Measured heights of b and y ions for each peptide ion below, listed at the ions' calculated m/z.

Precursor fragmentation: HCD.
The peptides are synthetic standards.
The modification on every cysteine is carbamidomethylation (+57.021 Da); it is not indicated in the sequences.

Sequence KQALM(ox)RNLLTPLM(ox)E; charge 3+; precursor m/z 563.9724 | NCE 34
{148.060, 42} "y1"|{257.161, 3} "b2"|{295.096, 60} "y2"|{328.198, 1} "b3"|{372.713, 1} "b6++"|
{408.180, 3} "y3"|{429.734, 4} "b7++"|{486.276, 16} "b8++"|{505.233, 11} "y4"|{542.818, 28} "b9++"|
{593.342, 100} "b10++"|{606.280, 2} "y5"|{641.869, 25} "b11++"|{698.411, 44} "b12++"|{744.419, 1} "b6"|
{771.928, 3} "b13++"|{971.545, 1} "b8"|{1084.630, 3} "b9"|{1185.677, 4} "b10"

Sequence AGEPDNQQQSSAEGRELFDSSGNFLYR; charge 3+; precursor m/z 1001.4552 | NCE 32
{129.066, 19} "b2"|{175.119, 25} "y1"|{258.108, 20} "b3"|{338.182, 8} "y2"|{355.161, 3} "b4"|
{451.266, 6} "y3"|{470.188, 4} "b5"|{584.231, 15} "b6"|{598.335, 4} "y4"|{712.290, 9} "b7"|
{769.399, 9} "y6"|{802.397, 6} "y13++"|{830.908, 65} "y14++"|{840.348, 5} "b8"|{856.431, 10} "y7"|
{895.429, 25} "y15++"|{899.404, 3} "b17++"|{930.947, 25} "y16++"|{943.463, 86} "y8"|{974.463, 44} "y17++"|
{1017.979, 100} "y18++"|{1058.490, 25} "y9"|{1082.009, 72} "y19++"|{1146.038, 68} "y20++"|{1205.559, 23} "y10"|
{1210.067, 31} "y21++"|{1267.089, 30} "y22++"|{1318.643, 10} "y11"|{1324.602, 21} "y23++"|{1373.129, 36} "y24++"|
{1447.685, 6} "y12"

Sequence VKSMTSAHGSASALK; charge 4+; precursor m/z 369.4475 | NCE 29
{147.113, 100} "y1"|{228.171, 20} "b2"|{260.197, 42} "y2"|{315.203, 15} "b3"|{331.234, 27} "y3"|
{385.711, 67} "y8++"|{418.266, 19} "y4"|{421.230, 16} "y9++"|{446.243, 4} "b4"|{464.746, 33} "y10++"|
{489.303, 5} "y5"|{493.740, 7} "b10++"|{515.270, 23} "y11++"|{576.335, 7} "y6"|{624.306, 15} "y13++"|
{633.357, 70} "y7"|{770.416, 7} "y8"

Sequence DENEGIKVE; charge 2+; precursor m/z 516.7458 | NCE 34
{148.060, 73} "y1"|{245.077, 92} "b2"|{247.129, 33} "y2"|{273.168, 1} "y5++"|{359.120, 26} "b3"|
{375.224, 100} "y3"|{393.685, 1} "b7++"|{394.711, 3} "y7++"|{459.232, 1} "y8++"|{488.162, 8} "b4"|
{488.308, 11} "y4"|{545.184, 10} "b5"|{545.329, 49} "y5"|{658.268, 6} "b6"|{674.372, 14} "y6"|
{788.415, 25} "y7"|{885.431, 5} "b8"

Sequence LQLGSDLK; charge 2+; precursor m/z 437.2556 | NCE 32
{147.113, 15} "y1"|{242.150, 55} "b2"|{260.197, 39} "y2"|{316.684, 1} "y6++"|{355.234, 3} "b3"|
{375.224, 5} "y3"|{380.714, 1} "y7++"|{462.256, 6} "y4"|{519.277, 41} "y5"|{632.361, 100} "y6"|
{760.420, 11} "y7"

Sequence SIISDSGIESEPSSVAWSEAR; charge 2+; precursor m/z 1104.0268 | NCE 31
{175.119, 6} "y1"|{201.123, 24} "b2"|{246.156, 12} "y2"|{314.207, 10} "b3"|{401.239, 4} "b4"|
{462.231, 17} "y4"|{516.266, 4} "b5"|{648.310, 15} "y5"|{660.320, 11} "b7"|{719.347, 22} "y6"|
{773.404, 5} "b8"|{818.416, 4} "y7"|{902.447, 4} "b9"|{905.448, 7} "y8"|{992.480, 4} "y9"|
{1089.532, 100} "y10"|{1218.575, 12} "y11"|{1305.607, 34} "y12"|{1434.650, 42} "y13"|{1547.734, 7} "y14"|
{1604.755, 9} "y15"|{1691.787, 6} "y16"|{1893.846, 4} "y18"

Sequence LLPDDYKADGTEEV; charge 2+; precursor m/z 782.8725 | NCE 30
{118.086, 32} "y1"|{227.175, 58} "b2"|{247.129, 20} "y2"|{376.171, 6} "y3"|{477.219, 2} "y4"|
{534.241, 4} "y5"|{649.268, 4} "y6"|{669.788, 100} "y12++"|{717.345, 4} "b6"|{720.305, 11} "y7"|
{726.330, 5} "y13++"|{848.400, 28} "y8"|{1011.463, 32} "y9"|{1126.490, 30} "y10"|{1241.517, 33} "y11"|
{1338.570, 94} "y12"

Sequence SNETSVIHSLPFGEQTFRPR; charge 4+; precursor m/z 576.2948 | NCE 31
{175.119, 6} "y1"|{202.082, 41} "b2"|{272.172, 5} "y2"|{331.125, 6} "b3"|{402.727, 7} "y6++"|
{412.216, 17} "y10+++"|{428.273, 2} "y3"|{467.249, 2} "y7++"|{495.759, 14} "y8++"|{524.607, 32} "y13+++"|
{562.302, 17} "y14+++"|{569.294, 15} "y9++"|{595.325, 13} "y15+++"|{617.820, 100} "y10++"|{624.336, 40} "y16+++"|
{658.018, 31} "y17+++"|{674.362, 19} "y11++"|{701.032, 27} "y18+++"|{717.878, 76} "y12++"|{739.047, 2} "y19+++"|
{749.862, 2} "b14++"|{786.408, 64} "y13++"|{842.950, 25} "y14++"|{892.484, 5} "y15++"|{936.000, 7} "y16++"